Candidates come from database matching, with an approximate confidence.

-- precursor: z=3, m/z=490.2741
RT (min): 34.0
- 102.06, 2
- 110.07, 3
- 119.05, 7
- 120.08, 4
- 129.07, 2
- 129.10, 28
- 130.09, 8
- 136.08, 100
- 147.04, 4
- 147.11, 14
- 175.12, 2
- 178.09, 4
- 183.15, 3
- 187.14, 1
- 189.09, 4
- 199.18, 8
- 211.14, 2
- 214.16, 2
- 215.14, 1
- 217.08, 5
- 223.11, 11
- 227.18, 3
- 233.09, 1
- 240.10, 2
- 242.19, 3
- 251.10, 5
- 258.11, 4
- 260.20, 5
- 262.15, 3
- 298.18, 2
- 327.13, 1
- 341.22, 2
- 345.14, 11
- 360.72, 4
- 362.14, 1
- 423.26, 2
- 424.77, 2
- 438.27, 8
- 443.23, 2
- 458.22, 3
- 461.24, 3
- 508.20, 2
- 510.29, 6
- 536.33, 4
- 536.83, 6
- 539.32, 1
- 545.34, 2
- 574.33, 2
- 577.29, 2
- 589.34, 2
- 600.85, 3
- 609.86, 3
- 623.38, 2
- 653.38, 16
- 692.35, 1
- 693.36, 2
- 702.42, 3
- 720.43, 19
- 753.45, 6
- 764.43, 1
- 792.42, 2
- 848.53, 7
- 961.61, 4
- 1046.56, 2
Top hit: YSEQIKPISYLK
Assignment confidence: confident, 99%
Other possibilities: n/a
Monoisotopic mass: 1467.7973 Da; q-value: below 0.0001; From protein: Antitoxin (GPY51_17570, A0A6L9JMJ7); Species: Photorhabdus laumondii; Observed mass: 1467.800 Da; Order not fixed by the main ion series: none
Labelled peaks: {"102.06": "imm E", "129.10": "y1-H2O", "130.09": "y1-NH3", "136.08": "imm Y", "147.11": "y1", "183.15": "int PI-CO", "189.09": "int SE-CO", "211.14": "int PI", "217.08": "int SE", "223.11": "a2", "233.09": "b2-H2O", "240.10": "int EQ-H2O", "242.19": "y2-H2O", "251.10": "b2", "258.11": "int EQ", "260.20": "y2", "298.18": "int PIS", "327.13": "int SEQ-H2O", "345.14": "int SEQ", "360.72": "y6^2+", "362.14": "b3-H2O", "423.26": "y3", "424.77": "y7^2+", "458.22": "int SEQI", "461.24": "int PISY", "508.20": "b4", "510.29": "y4", "536.33": "y9-H2O^2+", "536.83": "y9-NH3^2+", "545.34": "y9^2+", "574.33": "int PISYL", "600.85": "y10-H2O^2+", "609.86": "y10^2+", "623.38": "y5", "653.38": "y11^2+", "702.42": "y6-H2O", "720.43": "y6", "848.53": "y7", "961.61": "y8", "1046.56": "b9"}

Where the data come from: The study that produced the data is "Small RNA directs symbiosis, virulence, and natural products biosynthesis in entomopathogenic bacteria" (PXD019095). Sample species: Photorhabdus laumondii. Protease used: trypsin. Spectra from Q Exactive.